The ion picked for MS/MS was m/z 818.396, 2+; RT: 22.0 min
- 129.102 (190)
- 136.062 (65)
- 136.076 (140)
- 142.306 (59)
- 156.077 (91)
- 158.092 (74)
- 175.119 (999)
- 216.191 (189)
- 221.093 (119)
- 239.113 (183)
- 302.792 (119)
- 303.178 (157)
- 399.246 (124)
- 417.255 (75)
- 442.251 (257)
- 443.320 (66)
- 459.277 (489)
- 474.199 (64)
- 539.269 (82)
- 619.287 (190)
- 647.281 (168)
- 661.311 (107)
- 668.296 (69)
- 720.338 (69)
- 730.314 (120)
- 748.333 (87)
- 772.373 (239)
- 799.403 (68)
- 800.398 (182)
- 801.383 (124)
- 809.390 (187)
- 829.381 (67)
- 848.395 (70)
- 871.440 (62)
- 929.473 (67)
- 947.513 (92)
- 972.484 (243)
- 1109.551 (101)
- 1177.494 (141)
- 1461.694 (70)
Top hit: YGSTTHTVNTDQRR, 90%
Elemental formula: C66H106N24O25
Cleavages seen: 5 of 13
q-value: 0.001
Measured neutral mass: 1634.777 Da
Labelled peaks:
- 129.102 (190) unassigned
- 136.062 (65) unassigned
- 136.076 (140) imm Y
- 142.306 (59) unassigned
- 156.077 (91) unassigned
- 158.092 (74) y1-NH3
- 175.119 (999) y1
- 216.191 (189) unassigned
- 221.093 (119) b2
- 239.113 (183) TH internal
- 302.792 (119) unassigned
- 303.178 (157) unassigned
- 399.246 (124) unassigned
- 417.255 (75) unassigned
- 442.251 (257) y3-NH3
- 443.320 (66) unassigned
- 459.277 (489) y3
- 474.199 (64) unassigned
- 539.269 (82) unassigned
- 619.287 (190) a6
- 647.281 (168) b6
- 661.311 (107) unassigned
- 668.296 (69) unassigned
- 720.338 (69) a7
- 730.314 (120) b7-H2O
- 748.333 (87) b7
- 772.373 (239) y6-NH3
- 799.403 (68) unassigned
- 800.398 (182) unassigned
- 801.383 (124) unassigned
- 809.390 (187) p-H2O²⁺
- 829.381 (67) b8-H2O
- 848.395 (70) unassigned
- 871.440 (62) y7-NH3
- 929.473 (67) unassigned
- 947.513 (92) unassigned
- 972.484 (243) y8-NH3
- 1109.551 (101) y9-NH3
- 1177.494 (141) b11
- 1461.694 (70) b13

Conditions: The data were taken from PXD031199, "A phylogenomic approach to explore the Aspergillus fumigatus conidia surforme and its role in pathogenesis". Sample conditions: material: conidial surface peptides (trypsin shaving); medium: potato dextrose agar. Protein digestion was performed with trypsin. Data were collected on Q Exactive HF.